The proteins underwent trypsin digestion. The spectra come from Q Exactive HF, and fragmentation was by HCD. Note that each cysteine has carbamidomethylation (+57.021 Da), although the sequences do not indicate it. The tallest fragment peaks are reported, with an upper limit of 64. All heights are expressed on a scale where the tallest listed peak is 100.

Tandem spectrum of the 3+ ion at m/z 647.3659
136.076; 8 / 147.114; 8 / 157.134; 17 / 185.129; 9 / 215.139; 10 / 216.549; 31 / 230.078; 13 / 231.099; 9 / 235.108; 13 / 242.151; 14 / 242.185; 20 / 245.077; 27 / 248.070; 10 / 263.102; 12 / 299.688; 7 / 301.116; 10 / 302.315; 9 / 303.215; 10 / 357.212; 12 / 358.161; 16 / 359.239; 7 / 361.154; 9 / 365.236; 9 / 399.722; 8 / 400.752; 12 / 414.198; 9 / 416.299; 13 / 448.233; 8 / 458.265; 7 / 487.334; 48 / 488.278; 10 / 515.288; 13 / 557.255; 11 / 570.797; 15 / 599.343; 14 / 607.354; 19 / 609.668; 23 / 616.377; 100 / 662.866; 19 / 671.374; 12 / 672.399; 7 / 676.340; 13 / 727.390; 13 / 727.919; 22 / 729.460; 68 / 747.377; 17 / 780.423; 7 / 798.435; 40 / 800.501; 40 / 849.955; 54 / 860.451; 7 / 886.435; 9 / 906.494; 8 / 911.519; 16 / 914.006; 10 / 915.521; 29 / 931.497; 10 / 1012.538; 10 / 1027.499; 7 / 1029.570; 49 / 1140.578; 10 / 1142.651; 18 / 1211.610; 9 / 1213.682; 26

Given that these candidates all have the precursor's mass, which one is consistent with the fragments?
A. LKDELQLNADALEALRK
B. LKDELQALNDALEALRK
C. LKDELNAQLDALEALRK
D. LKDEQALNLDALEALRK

Select B (LKDELQALNDALEALRK). b and y ion matches: 25 for A, 31 for B, 23 for C and 24 for D.

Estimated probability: 0.99
Interpreted peaks: [(147.114, "y(1)"), (157.134, "int(AL-CO)"), (185.129, "int(AL)"), (230.078, "int(ND)"), (242.151, "int(LQ)"), (242.185, "b(2)"), (245.077, "int(DE)"), (299.688, "y(5)-H2O++"), (301.116, "int(NDA)"), (303.215, "y(2)"), (357.212, "b(3)"), (358.161, "int(DEL)"), (365.236, "y(6)++"), (399.722, "b(7)++"), (400.752, "y(7)++"), (414.198, "int(ALND)"), (416.299, "y(3)"), (458.265, "y(8)++"), (487.334, "y(4)"), (515.288, "y(9)++"), (570.797, "b(10)++"), (599.343, "b(5)"), (607.354, "y(11)++"), (609.668, "y(16)+++"), (616.377, "y(5)"), (662.866, "b(12)++"), (671.374, "y(12)++"), (727.390, "b(6)"), (727.919, "y(13)++"), (729.460, "y(6)"), (780.423, "b(7)-H2O"), (798.435, "b(7)"), (800.501, "y(7)"), (849.955, "y(15)++"), (911.519, "b(8)"), (914.006, "y(16)++"), (915.521, "y(8)"), (1012.538, "y(9)-NH3"), (1029.570, "y(9)"), (1140.578, "b(10)"), (1142.651, "y(10)"), (1211.610, "b(11)"), (1213.682, "y(11)")]